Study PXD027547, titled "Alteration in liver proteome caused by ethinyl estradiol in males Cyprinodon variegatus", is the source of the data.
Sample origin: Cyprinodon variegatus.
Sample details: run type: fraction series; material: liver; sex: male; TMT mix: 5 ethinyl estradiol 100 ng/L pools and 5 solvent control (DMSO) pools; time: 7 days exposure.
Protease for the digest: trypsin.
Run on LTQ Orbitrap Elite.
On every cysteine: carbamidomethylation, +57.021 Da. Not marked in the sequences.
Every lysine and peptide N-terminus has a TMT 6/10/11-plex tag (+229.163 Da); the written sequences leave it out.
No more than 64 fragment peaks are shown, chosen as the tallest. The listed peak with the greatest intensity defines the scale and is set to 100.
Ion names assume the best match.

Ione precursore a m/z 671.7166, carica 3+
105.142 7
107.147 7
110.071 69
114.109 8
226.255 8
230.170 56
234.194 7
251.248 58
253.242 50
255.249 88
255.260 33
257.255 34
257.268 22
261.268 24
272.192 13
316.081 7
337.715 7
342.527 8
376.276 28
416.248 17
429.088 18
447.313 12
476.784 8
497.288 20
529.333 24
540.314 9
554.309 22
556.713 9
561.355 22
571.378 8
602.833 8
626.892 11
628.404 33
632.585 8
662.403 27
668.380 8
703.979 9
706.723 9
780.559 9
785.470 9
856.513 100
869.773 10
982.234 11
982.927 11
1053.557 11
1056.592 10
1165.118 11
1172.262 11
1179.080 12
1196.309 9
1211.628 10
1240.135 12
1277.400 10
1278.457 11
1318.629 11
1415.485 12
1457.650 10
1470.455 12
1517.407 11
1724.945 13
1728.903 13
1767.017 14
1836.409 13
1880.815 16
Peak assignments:
  376.276 y1
  447.313 y2
  561.355 y3
  662.403 y4
  416.248 b1
  529.333 b2
  628.404 b3
  856.513 b5
  497.288 b6^2+
  554.309 b7^2+
  110.071 Imm-H
  230.170 cleaved tag
Leading candidate: WLVLDHNMITNAK - 99%
Formula: C86[13C]8H151N21[15N]2O23S
Share of listed intensity explained: 36%
Bonds covered: 10 of 12
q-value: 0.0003
Protein match: Lumican (A0A3Q2CW06)
Protein positions: 96-108